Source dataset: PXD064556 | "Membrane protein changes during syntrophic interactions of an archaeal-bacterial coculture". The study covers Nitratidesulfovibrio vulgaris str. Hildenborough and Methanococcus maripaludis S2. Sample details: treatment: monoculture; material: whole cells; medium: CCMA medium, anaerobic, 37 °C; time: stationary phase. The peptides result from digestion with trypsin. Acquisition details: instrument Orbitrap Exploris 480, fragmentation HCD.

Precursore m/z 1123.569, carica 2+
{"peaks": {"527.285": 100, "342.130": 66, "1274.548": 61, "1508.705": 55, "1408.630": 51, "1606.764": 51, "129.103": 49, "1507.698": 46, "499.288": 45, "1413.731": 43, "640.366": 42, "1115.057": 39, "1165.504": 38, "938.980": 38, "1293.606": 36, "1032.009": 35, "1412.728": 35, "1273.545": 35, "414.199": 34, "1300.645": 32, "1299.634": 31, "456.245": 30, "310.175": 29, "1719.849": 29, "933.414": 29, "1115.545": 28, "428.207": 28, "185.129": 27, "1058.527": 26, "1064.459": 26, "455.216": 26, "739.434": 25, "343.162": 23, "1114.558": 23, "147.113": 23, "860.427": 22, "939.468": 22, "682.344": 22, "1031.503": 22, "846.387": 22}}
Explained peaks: 527.285 = b6, 1508.705 = y13 13C, 1408.630 = y12, 1606.764 = y14, 129.103 = y1-H2O, 1507.698 = y13, 499.288 = a6, 640.366 = b7, 1115.057 = precursor-NH3^2, 1165.504 = y10, 1293.606 = y11, 1032.009 = y19^2 13C, 310.175 = y2, 1719.849 = y15, 933.414 = y8, 428.207 = b5, 185.129 = b2, 1064.459 = y9, 739.434 = b8, 343.162 = int. ADGV, 1114.558 = precursor-H2O^2, 147.113 = y1, 860.427 = y15^2, 1031.503 = y19^2, 846.387 = y7
Sequence: AIADGVIVVDKTMSSGFNMYK, almost certain
Modified residues: none; Monoisotopic mass: 2245.1123 Da; Matched intensity: 63%; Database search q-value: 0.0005; Precursor neutral mass: 2245.123 Da; Residues the ladder does not order: A1-I2, A3-G5, S15-M19